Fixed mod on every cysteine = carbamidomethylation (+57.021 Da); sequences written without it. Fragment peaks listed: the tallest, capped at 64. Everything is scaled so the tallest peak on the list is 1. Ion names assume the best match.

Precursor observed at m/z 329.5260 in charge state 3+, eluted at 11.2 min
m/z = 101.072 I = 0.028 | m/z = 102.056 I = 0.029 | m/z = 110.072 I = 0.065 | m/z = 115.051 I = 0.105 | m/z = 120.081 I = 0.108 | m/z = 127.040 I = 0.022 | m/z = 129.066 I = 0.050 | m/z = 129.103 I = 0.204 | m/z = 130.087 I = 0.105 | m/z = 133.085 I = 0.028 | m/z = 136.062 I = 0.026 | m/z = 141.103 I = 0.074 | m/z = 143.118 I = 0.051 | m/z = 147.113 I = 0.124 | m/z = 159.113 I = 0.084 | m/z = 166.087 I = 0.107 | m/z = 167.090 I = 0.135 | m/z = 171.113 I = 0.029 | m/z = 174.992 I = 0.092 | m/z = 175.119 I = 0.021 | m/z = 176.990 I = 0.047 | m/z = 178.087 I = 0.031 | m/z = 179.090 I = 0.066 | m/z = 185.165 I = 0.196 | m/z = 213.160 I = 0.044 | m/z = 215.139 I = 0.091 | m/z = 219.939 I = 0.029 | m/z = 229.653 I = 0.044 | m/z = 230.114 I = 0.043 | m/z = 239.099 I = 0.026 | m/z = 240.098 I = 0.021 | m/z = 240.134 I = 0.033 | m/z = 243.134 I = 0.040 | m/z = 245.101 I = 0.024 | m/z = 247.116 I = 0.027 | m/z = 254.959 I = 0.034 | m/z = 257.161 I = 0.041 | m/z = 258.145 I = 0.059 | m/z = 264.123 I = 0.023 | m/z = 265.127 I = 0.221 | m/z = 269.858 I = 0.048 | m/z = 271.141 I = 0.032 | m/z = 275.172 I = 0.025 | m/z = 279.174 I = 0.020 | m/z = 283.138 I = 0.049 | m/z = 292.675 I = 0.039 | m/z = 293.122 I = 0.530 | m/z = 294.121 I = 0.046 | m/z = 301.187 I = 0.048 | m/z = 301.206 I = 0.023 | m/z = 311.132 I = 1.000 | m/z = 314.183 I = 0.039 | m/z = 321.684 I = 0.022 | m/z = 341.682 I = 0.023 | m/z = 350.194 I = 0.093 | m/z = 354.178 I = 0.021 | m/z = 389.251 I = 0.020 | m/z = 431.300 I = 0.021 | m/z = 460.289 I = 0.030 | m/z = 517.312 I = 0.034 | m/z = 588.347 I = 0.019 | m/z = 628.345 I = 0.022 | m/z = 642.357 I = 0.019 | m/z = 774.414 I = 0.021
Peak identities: y1-H2O (129.103); a2 (185.165); y1 (147.113); y1-NH3 (130.087); y2-NH3 (258.145); b2 (213.160); y2-H2O (257.161); y3 (517.312); E immonium (102.056); Q immonium (101.072); y2 (275.172); y4-NH3 (628.345); y5 (774.414)
Suggested sequence: VLEQK(+114.04)QK (prob. 90%)
Monoisotopic mass: 985.5556 Da | Precursor error: +0.5 ppm | Intensity explained: 19% | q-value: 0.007 | Measured neutral mass: 985.556 Da

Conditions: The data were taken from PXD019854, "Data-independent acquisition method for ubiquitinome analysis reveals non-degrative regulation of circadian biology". The sample derives from Homo sapiens. Recorded for this sample: strain: U2OS; material: cells; treatment: MG132 (proteasome inhibitor); dose: 10 µM; time: 4 h; medium: DMEM with 10% fetal bovine serum; extract: diGly (K-ε-GG) antibody enrichment; fraction: pool P1. The digestion used trypsin. Mass spectrometer Q Exactive, fragmentation HCD.